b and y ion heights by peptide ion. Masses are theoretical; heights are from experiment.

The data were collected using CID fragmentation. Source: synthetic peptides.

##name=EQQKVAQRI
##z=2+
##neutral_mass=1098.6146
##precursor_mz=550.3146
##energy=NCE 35
# mass/charge,I (%),annotation
258.11,5.0,b2
288.20,10.5,y2
293.69,0.7,y5++
357.73,3.1,y6++
386.17,6.3,b3
416.26,14.0,y3
421.76,13.8,y7++
484.77,76.4,b8++
485.79,15.4,y8++
487.30,100.0,y4
514.26,4.6,b4
586.37,62.5,y5
613.33,14.2,b5
684.37,2.8,b6
714.46,29.3,y6
812.43,2.2,b7
842.52,15.5,y7
968.53,0.2,b8
//

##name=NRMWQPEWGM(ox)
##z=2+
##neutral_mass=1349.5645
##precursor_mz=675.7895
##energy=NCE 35
# mass/charge,I (%),annotation
223.07,5.5,y2
271.15,1.7,b2
358.67,0.1,b5++
402.19,2.1,b3
407.19,0.5,b6++
409.15,6.8,y3
471.72,0.4,b7++
538.20,0.6,y4
564.76,3.1,b8++
588.27,12.3,b4
593.27,3.1,b9++
635.25,100.0,y5
716.33,98.9,b5
763.31,8.2,y6
813.38,0.7,b6
942.43,9.7,b7
949.39,1.5,y7
1080.43,2.4,y8
1128.50,15.3,b8
1185.53,4.4,b9
1236.53,0.1,y9
//

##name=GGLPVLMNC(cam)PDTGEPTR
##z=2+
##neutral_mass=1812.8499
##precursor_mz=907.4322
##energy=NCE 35
# mass/charge,I (%),annotation
276.17,0.4,y2
325.19,0.9,b4
373.22,16.4,y3
424.26,6.9,b5
502.26,4.0,y4
516.72,1.4,y9++
537.34,7.9,b6
559.28,8.3,y5
660.33,10.6,y6
668.38,15.1,b7
695.81,3.3,y12++
745.34,0.5,y13++
775.36,1.5,y7
782.42,5.5,b8
793.87,100.0,y14++
850.41,4.6,y15++
872.41,40.9,y8
878.92,1.6,y16++
942.45,15.3,b9
1032.44,23.8,y9
1039.51,0.5,b10
1146.48,36.2,y10
1154.53,3.8,b11
1255.58,3.5,b12
1277.52,30.6,y11
1312.60,2.1,b13
1390.61,17.3,y12
1441.65,16.5,b14
1489.68,1.7,y13
1538.70,0.4,b15
1586.73,1.9,y14
1639.75,2.7,b16
//

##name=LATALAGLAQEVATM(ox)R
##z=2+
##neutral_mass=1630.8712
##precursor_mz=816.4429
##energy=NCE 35
# mass/charge,I (%),annotation
286.18,0.9,b3
322.15,7.1,y2
357.21,3.0,b4
423.20,57.0,y3
470.30,8.4,b5
494.24,87.0,y4
541.33,18.4,b6
581.80,3.4,y11++
593.31,30.3,y5
598.36,12.8,b7
638.34,3.0,y12++
673.86,3.4,y13++
711.44,38.7,b8
722.35,37.0,y6
724.38,9.4,y14++
759.90,1.3,y15++
782.48,36.9,b9
850.41,70.6,y7
910.54,21.2,b10
921.45,100.0,y8
1034.53,22.5,y9
1039.58,29.7,b11
1091.55,91.1,y10
1138.65,74.6,b12
1162.59,46.2,y11
1209.68,66.5,b13
1275.67,9.1,y12
1310.73,8.4,b14
1346.71,1.0,y13
1447.76,0.6,y14
1457.77,11.1,b15
//

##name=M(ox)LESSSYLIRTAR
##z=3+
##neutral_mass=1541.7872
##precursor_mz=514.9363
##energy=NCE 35
# mass/charge,I (%),annotation
174.11,0.3,y3++
175.12,1.7,y1
246.16,0.9,y2
252.16,1.5,y4++
261.13,16.1,b2
308.70,1.5,y5++
347.20,0.9,y3
365.24,3.4,y6++
390.17,13.8,b3
446.77,5.1,y7++
477.20,4.0,b4
490.29,13.7,y8++
533.80,19.8,y9++
564.23,0.5,b5
577.32,56.4,y10++
598.80,0.7,b10++
616.39,1.3,y5
641.84,100.0,y11++
649.33,1.6,b11++
651.27,2.6,b6
684.85,0.9,b12++
698.38,21.9,y12++
729.47,1.9,y6
814.33,0.6,b7
892.54,0.1,y7
927.41,0.2,b8
979.57,0.1,y8
1040.50,0.1,b9
1153.63,0.1,y10
//

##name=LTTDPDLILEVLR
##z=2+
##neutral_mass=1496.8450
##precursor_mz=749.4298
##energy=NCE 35
# mass/charge,I (%),annotation
215.14,2.6,b2
288.20,4.9,y2
316.19,0.3,b3
387.27,9.7,y3
428.29,0.1,y7++
431.21,24.5,b4
485.80,0.1,y8++
516.31,19.4,y4
528.27,1.0,b5
534.33,30.0,y9++
591.84,3.6,y10++
629.40,34.5,y5
642.36,16.9,y11++
643.29,4.1,b6
692.89,7.2,y12++
742.48,21.1,y6
756.38,1.9,b7
855.57,6.5,y7
869.46,15.8,b8
970.59,4.3,y8
982.55,6.2,b9
1067.65,100.0,y9
1111.59,4.0,b10
1182.67,14.6,y10
1210.66,2.8,b11
1283.72,28.6,y11
1323.74,2.6,b12
1384.77,1.2,y12
//

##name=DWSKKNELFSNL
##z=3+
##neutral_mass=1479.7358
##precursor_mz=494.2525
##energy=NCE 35
# mass/charge,I (%),annotation
246.14,9.4,y2
259.12,1.3,b4++
302.11,29.7,b2
323.17,2.9,b5++
333.18,12.3,y3
380.19,12.0,b6++
389.15,7.9,b3
444.71,73.4,b7++
480.25,35.6,y4
482.76,100.0,y8++
501.26,24.3,b8++
517.24,3.9,b4
546.81,4.0,y9++
574.79,59.0,b9++
590.32,50.5,y10++
593.33,24.7,y5
618.31,85.1,b10++
645.34,5.4,b5
683.36,15.5,y11++
722.37,0.8,y6
759.38,7.7,b6
836.41,0.7,y7
888.42,1.4,b7
1001.51,0.5,b8
//

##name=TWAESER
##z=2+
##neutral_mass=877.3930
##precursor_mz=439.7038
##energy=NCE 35
# mass/charge,I (%),annotation
175.12,2.3,y1
288.13,54.1,b2
296.14,4.4,y5++
304.16,0.9,y2
359.17,5.5,b3
389.18,3.7,y6++
391.19,7.1,y3
488.21,3.9,b4
520.24,10.4,y4
575.25,0.2,b5
591.27,100.0,y5
704.29,0.5,b6
777.35,1.1,y6
//

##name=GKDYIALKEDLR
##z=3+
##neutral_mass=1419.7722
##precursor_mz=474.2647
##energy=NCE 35
# mass/charge,I (%),annotation
151.08,0.1,b3++
175.12,3.3,y1
186.12,7.2,b2
202.12,0.1,y3++
288.20,100.0,y2
289.15,15.4,b5++
301.15,4.3,b3
324.67,0.1,b6++
330.69,4.5,y5++
381.21,0.3,b7++
387.23,2.1,y6++
403.23,2.9,y3
422.75,3.6,y7++
445.26,0.5,b8++
464.21,2.0,b4
479.29,2.3,y8++
509.78,1.6,b9++
532.27,17.4,y4
560.82,11.2,y9++
567.30,96.6,b10++
577.30,5.1,b5
618.34,66.4,y10++
623.84,1.0,b11++
648.34,7.2,b6
660.37,9.6,y5
761.42,11.8,b7
773.45,3.4,y6
844.49,3.8,y7
889.51,0.7,b8
957.57,0.4,y8
1018.56,0.1,b9
//

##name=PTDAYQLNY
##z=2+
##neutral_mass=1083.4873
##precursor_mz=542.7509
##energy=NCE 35
# mass/charge,I (%),annotation
182.08,30.9,y1
199.11,1.9,b2
296.12,46.9,y2
314.13,12.9,b3
385.17,13.9,b4
409.21,54.4,y3
537.27,0.6,y4
548.24,22.2,b5
676.29,100.0,b6
700.33,10.1,y5
771.37,4.6,y6
789.38,71.2,b7
886.39,11.3,y7
903.42,87.8,b8
987.44,0.2,y8
//